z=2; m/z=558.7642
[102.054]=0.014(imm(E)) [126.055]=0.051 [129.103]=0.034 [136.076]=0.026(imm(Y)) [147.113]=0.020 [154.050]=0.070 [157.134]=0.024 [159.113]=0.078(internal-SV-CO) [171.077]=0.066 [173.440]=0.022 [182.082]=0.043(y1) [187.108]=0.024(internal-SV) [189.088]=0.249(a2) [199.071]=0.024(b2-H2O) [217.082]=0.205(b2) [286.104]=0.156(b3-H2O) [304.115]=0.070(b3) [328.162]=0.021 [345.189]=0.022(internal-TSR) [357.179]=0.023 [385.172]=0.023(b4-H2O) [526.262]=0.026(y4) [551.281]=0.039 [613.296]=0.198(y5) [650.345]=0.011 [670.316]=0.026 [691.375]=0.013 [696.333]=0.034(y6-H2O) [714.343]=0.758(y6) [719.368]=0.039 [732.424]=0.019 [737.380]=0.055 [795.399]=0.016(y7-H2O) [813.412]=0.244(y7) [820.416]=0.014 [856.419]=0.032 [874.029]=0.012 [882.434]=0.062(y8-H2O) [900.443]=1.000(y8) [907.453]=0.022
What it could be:
* SESVTSRTSY - 99%
Chemical formula: C45H73N13O20
Theoretical neutral mass: 1115.5095 Da
Bonds covered: 6 of 9
From protein: Mucin-16 (MUC16, Q8WXI7)
Location: 12015-12024
Species: Homo sapiens

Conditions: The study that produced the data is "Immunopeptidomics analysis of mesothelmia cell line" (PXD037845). Organism(s): Homo sapiens. Digestion: none; peptides measured without protease treatment. Spectrometer: Orbitrap Fusion.